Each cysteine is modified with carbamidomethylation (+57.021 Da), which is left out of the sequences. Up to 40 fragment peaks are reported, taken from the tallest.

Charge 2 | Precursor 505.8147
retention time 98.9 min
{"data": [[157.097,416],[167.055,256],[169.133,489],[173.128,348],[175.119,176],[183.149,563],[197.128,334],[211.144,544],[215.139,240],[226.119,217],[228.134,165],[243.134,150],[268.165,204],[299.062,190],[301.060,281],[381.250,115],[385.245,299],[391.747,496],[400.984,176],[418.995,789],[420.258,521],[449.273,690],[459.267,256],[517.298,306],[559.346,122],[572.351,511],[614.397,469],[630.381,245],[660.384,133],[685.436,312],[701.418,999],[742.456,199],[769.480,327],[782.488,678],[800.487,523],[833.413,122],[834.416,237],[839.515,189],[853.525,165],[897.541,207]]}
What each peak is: 183.149 -> a2; 211.144 -> b2; 268.165 -> internal PVA; 381.250 -> b4; 449.273 -> y9^2+; 517.298 -> y5; 630.381 -> y6; 701.418 -> y7; 800.487 -> y8; 897.541 -> y9
Suggested sequence: LPVAIGALEK (near certain, 99%)
PTMs: none | Molecular formula: C47H83N11O13 | Calculated mass: 1009.6172 Da | Precursor mass error: -2.3 ppm | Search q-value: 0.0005 | Source protein: Glutamate synthase small subunit gltD (gltD, O67845) | Protein positions: 122-131 | Cleavage: one end was not made by the enzyme | Order not fixed by the main ion series: G6-K10

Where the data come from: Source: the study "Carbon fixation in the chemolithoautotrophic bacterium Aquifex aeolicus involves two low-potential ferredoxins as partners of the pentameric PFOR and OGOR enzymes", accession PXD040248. The material is from Aquifex aeolicus. Conditions of this sample: strain: VF5; material: cells; medium: SME mineral medium with thiosulfate under H2/CO2; time: late exponential phase; extract: total protein extract (5% SDS), S-Trap digestion. Digestion: trypsin. Acquired on Q Exactive with HCD.